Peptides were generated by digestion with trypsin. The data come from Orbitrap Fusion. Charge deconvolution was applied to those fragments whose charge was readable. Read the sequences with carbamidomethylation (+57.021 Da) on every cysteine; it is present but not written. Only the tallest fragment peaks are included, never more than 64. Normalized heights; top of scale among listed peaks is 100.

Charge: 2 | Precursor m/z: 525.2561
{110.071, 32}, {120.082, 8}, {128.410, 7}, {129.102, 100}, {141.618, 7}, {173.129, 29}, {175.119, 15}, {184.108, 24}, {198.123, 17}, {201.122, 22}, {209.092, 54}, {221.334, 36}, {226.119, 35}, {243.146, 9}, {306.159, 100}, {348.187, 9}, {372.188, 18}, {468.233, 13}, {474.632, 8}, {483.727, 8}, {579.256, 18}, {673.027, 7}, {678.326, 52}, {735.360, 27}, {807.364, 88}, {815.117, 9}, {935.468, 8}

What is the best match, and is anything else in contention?
NKEVSADMR - 99%

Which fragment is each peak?
306.159 y(2)+, 807.364 y(7)+, 678.326 y(6)+, 226.119 b(2)-NH3+, 579.256 y(5)+, 372.188 b(3)+, 175.119 y(1)+, 468.233 y(8)++, 243.146 b(2)+, 935.468 y(8)+

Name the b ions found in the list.
b2 and b3.

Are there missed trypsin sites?
Yes, 1; the enzyme did not cut after K2.

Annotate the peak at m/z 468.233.
That's y(8)++ at m/z 468.233, in other words the last 8 residues (KEVSADMR), charge 2+.

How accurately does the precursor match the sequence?
The theoretical m/z is 525.2558, which gives an error of +0.5 ppm.